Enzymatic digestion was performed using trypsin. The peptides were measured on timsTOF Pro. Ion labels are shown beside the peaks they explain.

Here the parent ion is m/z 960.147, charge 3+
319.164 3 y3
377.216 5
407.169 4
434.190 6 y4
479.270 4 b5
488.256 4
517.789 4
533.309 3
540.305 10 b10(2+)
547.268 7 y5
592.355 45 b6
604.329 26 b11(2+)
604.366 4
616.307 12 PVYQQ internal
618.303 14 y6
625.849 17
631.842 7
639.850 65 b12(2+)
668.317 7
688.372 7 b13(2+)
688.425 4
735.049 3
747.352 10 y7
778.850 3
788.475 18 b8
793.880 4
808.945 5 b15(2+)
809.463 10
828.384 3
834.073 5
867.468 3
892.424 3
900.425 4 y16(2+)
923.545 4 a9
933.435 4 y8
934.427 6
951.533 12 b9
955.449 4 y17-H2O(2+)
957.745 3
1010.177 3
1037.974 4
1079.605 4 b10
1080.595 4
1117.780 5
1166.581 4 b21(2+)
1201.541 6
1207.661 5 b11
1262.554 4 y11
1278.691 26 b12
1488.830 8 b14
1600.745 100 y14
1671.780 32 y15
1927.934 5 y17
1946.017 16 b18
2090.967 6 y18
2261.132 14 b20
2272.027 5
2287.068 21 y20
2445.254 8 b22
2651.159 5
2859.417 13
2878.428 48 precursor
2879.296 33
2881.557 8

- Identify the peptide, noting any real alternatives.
  RAPPGIPVYQQAPLQDDVWEALDGDK
Assignment confidence: 0.99

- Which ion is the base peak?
  The signal at m/z 1600.745 is annotated y14: the last 14 residues (PLQDDVWEALDGDK), charge 1+.